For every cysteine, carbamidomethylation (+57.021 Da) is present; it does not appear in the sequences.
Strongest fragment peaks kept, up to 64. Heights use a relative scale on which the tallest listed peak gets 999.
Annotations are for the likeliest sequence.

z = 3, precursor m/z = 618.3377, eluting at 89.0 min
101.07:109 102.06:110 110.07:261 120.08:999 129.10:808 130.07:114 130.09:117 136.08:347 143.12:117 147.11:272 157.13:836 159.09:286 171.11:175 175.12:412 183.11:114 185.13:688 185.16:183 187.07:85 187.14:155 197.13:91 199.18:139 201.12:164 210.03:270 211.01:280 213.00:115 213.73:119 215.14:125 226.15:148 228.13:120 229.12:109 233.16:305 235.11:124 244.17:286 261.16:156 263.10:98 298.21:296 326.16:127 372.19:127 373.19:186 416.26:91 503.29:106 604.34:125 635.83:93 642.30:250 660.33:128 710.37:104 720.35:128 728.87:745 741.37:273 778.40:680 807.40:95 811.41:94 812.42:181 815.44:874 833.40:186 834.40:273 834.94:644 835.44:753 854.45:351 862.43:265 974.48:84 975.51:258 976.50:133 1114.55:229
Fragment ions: 175.12 is y1; 503.29 is y4; 604.34 is y5; 815.44 is y7; 1114.55 is y10; 635.83 is y11++; 728.87 is y12++; 778.40 is y13++; 834.94 is y14++; 185.13 is b2; 298.21 is b3; 720.35 is y12-NH3++; 157.13 is a2; 159.09 is imm W; 835.44 is y14++ isotope
Candidate peptides:
- ALLVWRPSDPNTNITR [0.99]
Modifications: none | Elemental formula: C82H133N25O24 | Monoisotopic mass: 1851.9955 Da | Protein match: Microtubule-associated protein futsch (DPMN_103399, A0A9D4H9P8) | Termini: one end was not made by the enzyme | Order not fixed by the main ion series: A1-L2, P7-D9, P10-N11, N13-T15

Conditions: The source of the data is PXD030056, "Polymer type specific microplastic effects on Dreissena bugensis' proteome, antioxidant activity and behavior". Source organism: Dreissena rostriformis bugensis. Experimental condition: material: digestive gland. The proteins were cleaved with trypsin. Acquisition was done on Q Exactive HF-X.